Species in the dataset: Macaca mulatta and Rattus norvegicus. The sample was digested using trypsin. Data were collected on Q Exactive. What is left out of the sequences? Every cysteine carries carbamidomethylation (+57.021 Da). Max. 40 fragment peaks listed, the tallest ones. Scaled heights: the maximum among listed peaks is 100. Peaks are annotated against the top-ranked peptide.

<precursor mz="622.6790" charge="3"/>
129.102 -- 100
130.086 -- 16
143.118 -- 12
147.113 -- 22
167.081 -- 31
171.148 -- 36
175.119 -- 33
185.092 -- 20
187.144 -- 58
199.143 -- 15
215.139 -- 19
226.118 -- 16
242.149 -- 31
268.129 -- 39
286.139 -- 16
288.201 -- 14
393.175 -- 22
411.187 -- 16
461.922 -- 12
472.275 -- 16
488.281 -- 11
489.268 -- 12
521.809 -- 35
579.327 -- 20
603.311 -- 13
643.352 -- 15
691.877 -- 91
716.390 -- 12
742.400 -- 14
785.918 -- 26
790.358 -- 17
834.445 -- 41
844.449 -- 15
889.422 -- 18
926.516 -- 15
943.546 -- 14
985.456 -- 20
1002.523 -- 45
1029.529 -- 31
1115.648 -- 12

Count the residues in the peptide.
A total of 17 residues.

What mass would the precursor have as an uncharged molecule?
Neutral mass = 3 × (m/z − 1.00728) = 1865.015 Da.

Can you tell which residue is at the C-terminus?
That is arginine (R).

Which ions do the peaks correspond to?
167.081 = PS-H2O internal, 171.148 = a2, 175.119 = y1, 185.092 = PS internal, 199.143 = b2, 226.118 = PQ internal, 268.129 = PST-H2O internal, 286.139 = PST internal, 472.275 = y8(2+), 521.809 = y9(2+), 579.327 = y10(2+), 643.352 = y11(2+), 691.877 = y12(2+), 742.400 = y13(2+), 785.918 = y14(2+), 834.445 = y15(2+), 926.516 = y8-NH3, 943.546 = y8, 1002.523 = b10-H2O

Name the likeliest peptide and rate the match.
VVPSTPQDVPAFVRPTR (confidence 99%)